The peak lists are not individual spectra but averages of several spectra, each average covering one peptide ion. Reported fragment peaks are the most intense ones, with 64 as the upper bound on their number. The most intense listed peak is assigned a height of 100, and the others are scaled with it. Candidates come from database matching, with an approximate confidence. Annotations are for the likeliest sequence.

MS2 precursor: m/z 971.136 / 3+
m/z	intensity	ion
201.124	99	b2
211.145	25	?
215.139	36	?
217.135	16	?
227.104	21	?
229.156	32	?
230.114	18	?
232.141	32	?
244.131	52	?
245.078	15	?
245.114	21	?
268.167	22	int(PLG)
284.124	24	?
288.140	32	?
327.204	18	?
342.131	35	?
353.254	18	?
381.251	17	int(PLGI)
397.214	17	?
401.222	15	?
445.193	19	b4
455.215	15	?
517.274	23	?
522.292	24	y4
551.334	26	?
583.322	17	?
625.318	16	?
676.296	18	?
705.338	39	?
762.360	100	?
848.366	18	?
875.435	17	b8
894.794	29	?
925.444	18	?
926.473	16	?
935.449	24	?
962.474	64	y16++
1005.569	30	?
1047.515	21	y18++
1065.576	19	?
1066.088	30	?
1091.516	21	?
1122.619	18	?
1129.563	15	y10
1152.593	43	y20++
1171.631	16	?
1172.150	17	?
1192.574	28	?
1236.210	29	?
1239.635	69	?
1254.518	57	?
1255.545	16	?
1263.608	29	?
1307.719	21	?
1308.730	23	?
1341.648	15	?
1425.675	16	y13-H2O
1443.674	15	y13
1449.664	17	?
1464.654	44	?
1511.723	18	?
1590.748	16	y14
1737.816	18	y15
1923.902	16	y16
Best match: SLEDYPLGIWFFNEAGHQDGIFVEK (confidence 99%)
Modified residues: none
Chemical formula: C137H191N31O40
Calculated mass: 2910.3865 Da
Cleavages seen: 11 of 24
Protein: Protein DsrB (dsrB, P0AEG8)
Protein positions: 36-60

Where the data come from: The biological source of the sample is Escherichia coli. Ions fragmented via HCD.